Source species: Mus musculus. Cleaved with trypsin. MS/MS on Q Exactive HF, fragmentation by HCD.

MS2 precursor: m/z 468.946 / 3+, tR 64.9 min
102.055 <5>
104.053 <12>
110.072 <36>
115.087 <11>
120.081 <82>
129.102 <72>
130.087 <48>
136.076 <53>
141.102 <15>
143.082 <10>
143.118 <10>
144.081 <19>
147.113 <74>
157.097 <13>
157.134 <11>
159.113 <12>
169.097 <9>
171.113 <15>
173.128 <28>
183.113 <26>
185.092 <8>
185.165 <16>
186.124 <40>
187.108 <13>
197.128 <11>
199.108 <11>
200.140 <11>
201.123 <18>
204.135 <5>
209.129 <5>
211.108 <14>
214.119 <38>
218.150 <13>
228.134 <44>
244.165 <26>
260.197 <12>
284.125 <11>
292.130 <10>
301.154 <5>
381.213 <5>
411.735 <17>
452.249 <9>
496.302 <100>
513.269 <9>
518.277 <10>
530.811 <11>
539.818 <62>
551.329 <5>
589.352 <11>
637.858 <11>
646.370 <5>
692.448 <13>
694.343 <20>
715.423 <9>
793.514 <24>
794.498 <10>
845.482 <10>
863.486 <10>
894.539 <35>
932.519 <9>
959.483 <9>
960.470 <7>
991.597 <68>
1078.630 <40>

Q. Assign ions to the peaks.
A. 147.113 y1+ | 260.197 y2+ | 692.448 y5+ | 894.539 y7+ | 991.597 y8+ | 496.302 y8++ | 1078.630 y9+ | 539.818 y9++ | 589.352 y10++ | 646.370 y11++ | 228.134 b2+ | 129.102 y1-H2O+ | 130.087 y1-NH3+ | 530.811 y9-H2O++ | 637.858 y11-NH3++ | 211.108 b2-NH3+ | 200.140 a2+ | 157.097 int. SP-CO | 159.113 int. VS-CO | 169.097 int. VS-H2O | 171.113 int. PT-CO | 185.092 int. SP | 186.124 int. NV-CO | 187.108 int. VS | 199.108 int. PT | 214.119 int. NV | 301.154 int. NVS | 136.076 imm(Y)

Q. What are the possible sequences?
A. INVSPTTYRLLK, probability 99%